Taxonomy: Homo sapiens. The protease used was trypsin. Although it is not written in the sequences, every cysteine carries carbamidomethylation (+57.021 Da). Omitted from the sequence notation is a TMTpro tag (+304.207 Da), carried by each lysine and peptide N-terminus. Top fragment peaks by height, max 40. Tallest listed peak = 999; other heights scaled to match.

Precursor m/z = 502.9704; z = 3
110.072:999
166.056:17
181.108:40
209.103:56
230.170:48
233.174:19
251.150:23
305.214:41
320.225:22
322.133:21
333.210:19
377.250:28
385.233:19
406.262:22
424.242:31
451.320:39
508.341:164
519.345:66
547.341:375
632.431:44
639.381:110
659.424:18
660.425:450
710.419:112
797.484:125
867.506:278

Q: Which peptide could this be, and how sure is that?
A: EILHAMGK
How sure: almost certain

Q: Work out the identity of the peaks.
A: 110.072 H immonium; 660.425 b3; 547.341 b2; 508.341 y2; 797.484 b4; 710.419 y4; 639.381 y3; 519.345 a2; 209.103 int. HA; 632.431 a3; 305.214 cleaved tag; 181.108 int. HA-CO; 451.320 y1; 424.242 y5^2; 251.150 int. LH; 406.262 a1